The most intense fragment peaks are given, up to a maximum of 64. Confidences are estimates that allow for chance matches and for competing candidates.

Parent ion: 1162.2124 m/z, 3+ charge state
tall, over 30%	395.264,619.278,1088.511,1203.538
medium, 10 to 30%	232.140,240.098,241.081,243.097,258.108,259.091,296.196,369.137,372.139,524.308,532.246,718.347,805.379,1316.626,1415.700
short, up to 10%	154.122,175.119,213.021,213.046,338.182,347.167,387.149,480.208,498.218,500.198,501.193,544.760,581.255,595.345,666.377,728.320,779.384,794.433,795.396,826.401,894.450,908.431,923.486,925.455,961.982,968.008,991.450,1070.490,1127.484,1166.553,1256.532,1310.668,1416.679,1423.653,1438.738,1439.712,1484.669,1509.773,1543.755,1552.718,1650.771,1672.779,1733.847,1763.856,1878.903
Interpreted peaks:
- 175.119: y1 +R
- 232.140: y2 +G
- 347.167: y3 +D
- 532.246: y6 +GGA
- 619.278: y7 +S
- 718.347: y8 +V
- 805.379: y9 +S
- 991.450: y10 +W
- 1088.511: y11 +P
- 544.760: y11²⁺
- 1203.538: y12 +D
- 1316.626: y13 +I
- 1415.700: y14 +V
- 1543.755: y15 +Q
- 1672.779: y16 +E
- 1070.490: y11-H2O
- 1166.553: b11-H2O
- 1423.653: b13-H2O
- 240.098: internal-EQ-H2O
- 241.081: internal-EE-H2O
- 258.108: internal-EQ
- 259.091: internal-EE
- 387.149: internal-EEQ
Candidate sequences:
1) MAEEQPKVEAAQEGGEQEQVIDPWSVSGGADGR - 90%
Chemical formula: C145H226N42O56S | Monoisotopic mass: 3483.5849 Da | Error: +8.8 ppm | Bond coverage: 14 of 32 | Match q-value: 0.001 | Protein match: Tryptophan--tRNA ligase, cytoplasmic (CHLRE_12g522350v5, A8J5U1) | Precursor neutral mass: 3483.615 Da | Residues whose order the peaks leave open: M1-Q17, G28-A30

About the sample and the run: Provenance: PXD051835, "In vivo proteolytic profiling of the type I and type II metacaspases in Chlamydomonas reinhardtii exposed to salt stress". Biological source: Chlamydomonas reinhardtii. Experimental condition: material: cells; extract: N-terminal peptides enriched by strong cation exchange; mix: wild type (light label) and metacaspase mutant (heavy label). The protease here was trypsin. Acquisition: HCD on Q Exactive HF.